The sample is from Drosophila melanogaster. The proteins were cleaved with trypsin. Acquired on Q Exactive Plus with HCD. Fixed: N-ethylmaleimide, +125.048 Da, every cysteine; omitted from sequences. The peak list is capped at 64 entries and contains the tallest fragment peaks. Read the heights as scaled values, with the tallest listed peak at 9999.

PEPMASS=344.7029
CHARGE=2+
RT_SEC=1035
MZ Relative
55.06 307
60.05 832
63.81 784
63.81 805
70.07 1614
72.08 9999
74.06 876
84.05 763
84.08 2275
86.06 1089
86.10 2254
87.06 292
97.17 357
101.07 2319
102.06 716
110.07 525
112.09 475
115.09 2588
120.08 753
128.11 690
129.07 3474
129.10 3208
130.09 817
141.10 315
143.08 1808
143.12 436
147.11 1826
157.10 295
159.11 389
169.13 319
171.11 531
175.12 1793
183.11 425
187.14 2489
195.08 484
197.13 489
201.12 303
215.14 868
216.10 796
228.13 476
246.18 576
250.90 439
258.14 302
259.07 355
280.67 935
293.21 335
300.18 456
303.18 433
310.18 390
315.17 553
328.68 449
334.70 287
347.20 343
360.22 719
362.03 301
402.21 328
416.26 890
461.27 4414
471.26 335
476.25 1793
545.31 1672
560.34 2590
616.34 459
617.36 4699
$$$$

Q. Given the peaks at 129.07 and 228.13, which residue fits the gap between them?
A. The step is 99.06; valine (V) has residue mass 99.07 and matches it.

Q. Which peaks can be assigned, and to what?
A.
72.08  imm V
74.06  imm T
84.08  imm K-NH3
87.06  imm N
101.07  a2+
129.07  b2+
129.10  y1-H2O+
130.09  y1-NH3+
147.11  y1+
157.10  int GV
183.11  int VT-H2O
201.12  int VT
216.10  int TN
228.13  b3+
246.18  y2+
258.14  int GVT
280.67  y5++
300.18  y6-H2O++
315.17  int VTN
360.22  y3+
461.27  y4+
560.34  y5+
617.36  y6+

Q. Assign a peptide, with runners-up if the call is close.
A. AGVTNVK (confidence 0.99)

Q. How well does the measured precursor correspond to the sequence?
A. Theoretical m/z = 344.7030, thus error = -0.4 ppm.

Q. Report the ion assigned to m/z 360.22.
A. m/z 360.22 is identified as y3+, representing the last 3 residues (NVK), charge 1+.